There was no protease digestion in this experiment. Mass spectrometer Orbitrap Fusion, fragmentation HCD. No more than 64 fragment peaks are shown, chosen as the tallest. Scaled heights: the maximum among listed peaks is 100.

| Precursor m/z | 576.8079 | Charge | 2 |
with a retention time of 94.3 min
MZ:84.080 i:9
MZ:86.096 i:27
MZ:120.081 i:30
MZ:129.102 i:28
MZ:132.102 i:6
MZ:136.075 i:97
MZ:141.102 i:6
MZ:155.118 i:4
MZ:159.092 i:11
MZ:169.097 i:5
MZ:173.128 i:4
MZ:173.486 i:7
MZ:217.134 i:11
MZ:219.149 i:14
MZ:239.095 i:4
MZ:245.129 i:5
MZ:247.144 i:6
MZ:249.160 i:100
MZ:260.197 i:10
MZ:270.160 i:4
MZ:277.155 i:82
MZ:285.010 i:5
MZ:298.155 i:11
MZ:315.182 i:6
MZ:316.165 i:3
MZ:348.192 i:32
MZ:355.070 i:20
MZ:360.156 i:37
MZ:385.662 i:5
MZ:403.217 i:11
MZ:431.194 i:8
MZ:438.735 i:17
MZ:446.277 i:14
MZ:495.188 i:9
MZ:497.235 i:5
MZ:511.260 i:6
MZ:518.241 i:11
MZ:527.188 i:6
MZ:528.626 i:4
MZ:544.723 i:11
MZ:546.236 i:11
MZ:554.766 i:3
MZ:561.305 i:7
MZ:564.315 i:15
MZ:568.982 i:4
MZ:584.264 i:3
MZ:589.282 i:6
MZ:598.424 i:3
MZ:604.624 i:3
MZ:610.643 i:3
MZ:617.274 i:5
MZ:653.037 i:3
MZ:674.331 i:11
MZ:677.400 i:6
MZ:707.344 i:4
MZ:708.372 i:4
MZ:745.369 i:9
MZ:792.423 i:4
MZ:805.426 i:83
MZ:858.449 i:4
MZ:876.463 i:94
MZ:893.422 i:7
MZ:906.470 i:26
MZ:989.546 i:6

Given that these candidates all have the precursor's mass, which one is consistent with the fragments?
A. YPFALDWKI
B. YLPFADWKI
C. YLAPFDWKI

C.

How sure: near certain
Peak annotations: a(2) (249.160), imm. Y (136.075), y(7) (876.463), y(6) (805.426), b(2) (277.155), int PFD (360.156), b(3) (348.192), imm. F (120.081), imm. L/I (86.096), y(7)(2+) (438.735), y(3) (446.277), imm. W (159.092), y(6)(2+) (403.217), int PFDWK (674.331), int PFDW (546.236), int PF-CO (217.134), y(2) (260.197), imm. K-NH3 (84.080), int APFD (431.194), b(7) (893.422), y(4) (561.305), y(8) (989.546), b(8)(2+) (511.260), y(1) (132.102), int AP-CO (141.102), int WK (315.182), int AP (169.097), int PF (245.129), y(5) (708.372), y(7)-H2O (858.449), b(6) (707.344), int APF (316.165)